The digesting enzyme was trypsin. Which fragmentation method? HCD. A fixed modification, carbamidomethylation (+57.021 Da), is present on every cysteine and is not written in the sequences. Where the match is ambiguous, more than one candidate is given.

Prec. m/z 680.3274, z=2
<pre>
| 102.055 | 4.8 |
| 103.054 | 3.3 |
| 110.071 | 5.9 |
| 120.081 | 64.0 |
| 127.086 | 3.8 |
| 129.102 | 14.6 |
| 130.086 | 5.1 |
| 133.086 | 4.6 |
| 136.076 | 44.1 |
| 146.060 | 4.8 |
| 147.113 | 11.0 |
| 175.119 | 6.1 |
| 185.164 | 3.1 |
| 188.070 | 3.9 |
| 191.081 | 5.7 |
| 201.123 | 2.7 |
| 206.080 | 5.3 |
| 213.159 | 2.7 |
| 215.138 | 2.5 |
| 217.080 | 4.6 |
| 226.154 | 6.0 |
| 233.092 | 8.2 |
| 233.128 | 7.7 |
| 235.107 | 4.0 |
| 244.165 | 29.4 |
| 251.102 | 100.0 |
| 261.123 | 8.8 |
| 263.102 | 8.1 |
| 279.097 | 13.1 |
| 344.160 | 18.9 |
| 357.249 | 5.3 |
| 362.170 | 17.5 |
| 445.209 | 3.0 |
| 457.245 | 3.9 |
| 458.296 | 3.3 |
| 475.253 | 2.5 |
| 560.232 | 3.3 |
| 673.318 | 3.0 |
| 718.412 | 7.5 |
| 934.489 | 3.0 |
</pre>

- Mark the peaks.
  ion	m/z
y1 +K	147.113
y2 +P	244.165
y3 +L	357.249
y4 +T	458.296
y6 +PY	718.412
y8 +DT	934.489
b2 +DY	279.097
y1-H2O	129.102
y1-NH3	130.086
y2-H2O	226.154
a2	251.102
internal-TL	215.138
internal-DT	217.080
internal-PY-CO	233.128
internal-FD-CO	235.107
internal-PY	261.123
internal-FD	263.102
internal-TPY-H2O	344.160
internal-TPY	362.170
internal-PYTL	475.253
imm F	120.081
imm Y	136.076

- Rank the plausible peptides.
  DYFDTPYTLPK [very strong]

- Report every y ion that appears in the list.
  y1, y2, y3, y4, y6 and y8.

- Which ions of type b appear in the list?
  b2.